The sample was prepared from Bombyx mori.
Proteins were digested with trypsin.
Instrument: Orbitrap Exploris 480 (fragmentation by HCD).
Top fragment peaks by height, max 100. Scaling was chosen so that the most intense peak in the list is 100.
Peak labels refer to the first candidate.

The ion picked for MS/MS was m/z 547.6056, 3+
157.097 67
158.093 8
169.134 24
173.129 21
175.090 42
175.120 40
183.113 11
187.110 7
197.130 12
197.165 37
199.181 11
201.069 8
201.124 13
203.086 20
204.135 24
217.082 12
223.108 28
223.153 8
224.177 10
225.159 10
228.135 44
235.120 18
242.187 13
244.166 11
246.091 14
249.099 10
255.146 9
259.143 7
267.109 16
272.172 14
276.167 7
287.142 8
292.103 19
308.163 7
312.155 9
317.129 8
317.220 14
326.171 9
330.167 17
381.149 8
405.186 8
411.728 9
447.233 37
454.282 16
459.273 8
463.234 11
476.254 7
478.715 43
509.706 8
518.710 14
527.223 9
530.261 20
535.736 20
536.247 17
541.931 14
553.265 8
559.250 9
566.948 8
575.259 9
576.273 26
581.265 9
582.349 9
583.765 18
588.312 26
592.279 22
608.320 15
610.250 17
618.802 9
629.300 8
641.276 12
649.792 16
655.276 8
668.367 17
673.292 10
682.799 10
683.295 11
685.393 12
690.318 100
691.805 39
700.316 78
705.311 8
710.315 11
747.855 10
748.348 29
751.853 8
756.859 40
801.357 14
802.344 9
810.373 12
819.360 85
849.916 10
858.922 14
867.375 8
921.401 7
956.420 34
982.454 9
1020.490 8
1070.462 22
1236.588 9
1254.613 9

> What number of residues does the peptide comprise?
14 residues in total.

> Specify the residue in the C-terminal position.
That is arginine (R).

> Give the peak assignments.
{"y1": 175.120, "y2": 276.167, "y4": 447.233, "y5": 576.273, "y6": 690.318, "y7": 819.360, "y8": 956.420, "y8^2": 478.715, "y9": 1070.462, "y9^2": 535.736, "y10^2": 592.279, "y11^2": 649.792, "y12^2": 700.316, "y13^2": 756.859, "b2": 242.187, "b6": 685.393, "b7^2": 411.728, "b8^2": 476.254, "y1-NH3": 158.093, "y2-NH3": 259.143, "y5-NH3": 559.250, "y6-NH3": 673.292, "y7-H2O": 801.357, "y7-NH3": 802.344, "y9-NH3^2": 527.223, "y10-NH3^2": 583.765, "y11-NH3^2": 641.276, "y12-NH3^2": 691.805, "y13-H2O^2": 747.855, "y13-NH3^2": 748.348, "b2-H2O": 224.177, "b2-NH3": 225.159, "b6-NH3": 668.367, "p-NH3^3": 541.931, "int(TD)": 217.082, "int(LN)": 228.135, "int(HE-H2O)": 249.099, "int(HE)": 267.109, "int(LTD-H2O)": 312.155, "int(LTD)": 330.167}

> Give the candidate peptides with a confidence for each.
KLTDLNHENEGNTR
Confidence: 0.99

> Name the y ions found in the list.
y1, y2, y4, y5, y6, y7, y8, y9, y10, y11, y12 and y13.

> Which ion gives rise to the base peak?
The peak at m/z 690.318 belongs to y6, i.e. the last 6 residues (NEGNTR), charge 1+.

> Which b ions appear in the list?
b2, b6, b7 and b8.